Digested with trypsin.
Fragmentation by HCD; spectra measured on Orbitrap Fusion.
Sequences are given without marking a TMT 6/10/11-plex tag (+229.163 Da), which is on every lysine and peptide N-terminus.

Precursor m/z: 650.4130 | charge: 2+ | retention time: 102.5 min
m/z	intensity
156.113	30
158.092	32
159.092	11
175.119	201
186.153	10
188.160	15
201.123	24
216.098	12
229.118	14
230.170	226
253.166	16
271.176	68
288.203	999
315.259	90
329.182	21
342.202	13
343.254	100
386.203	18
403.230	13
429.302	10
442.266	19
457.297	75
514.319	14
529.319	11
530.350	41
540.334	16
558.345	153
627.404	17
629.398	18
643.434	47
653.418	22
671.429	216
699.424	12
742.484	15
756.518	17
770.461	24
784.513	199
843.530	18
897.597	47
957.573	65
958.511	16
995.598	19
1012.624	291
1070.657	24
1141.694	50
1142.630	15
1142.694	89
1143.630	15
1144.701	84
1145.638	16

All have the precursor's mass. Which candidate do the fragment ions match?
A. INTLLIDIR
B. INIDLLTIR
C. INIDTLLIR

A, namely INTLLIDIR.

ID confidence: very strong, 99%
Annotation: {"y1-NH3+": 158.092, "y1+": 175.119, "int ID-CO": 201.123, "int NT": 216.098, "int ID": 229.118, "intact tag": 230.170, "y2-NH3+": 271.176, "y2+": 288.203, "a1+": 315.259, "int NTL": 329.182, "int LID": 342.202, "b1+": 343.254, "y3-NH3+": 386.203, "y3+": 403.230, "a2+": 429.302, "int NTLL": 442.266, "b2+": 457.297, "a3+": 530.350, "b3-H2O+": 540.334, "b3+": 558.345, "y5+": 629.398, "a4+": 643.434, "b4-H2O+": 653.418, "b4+": 671.429, "y6+": 742.484, "a5+": 756.518, "b5+": 784.513, "y7+": 843.530, "b6+": 897.597, "y8+": 957.573, "b7-NH3+": 995.598, "b7+": 1012.624}
Probable second peptide in the scan: LGEIGAWLGR, charge 2, m/z 650.88; its peaks: b3+ 529.319, b5+ 699.424, b6+ 770.461, y9+ 958.511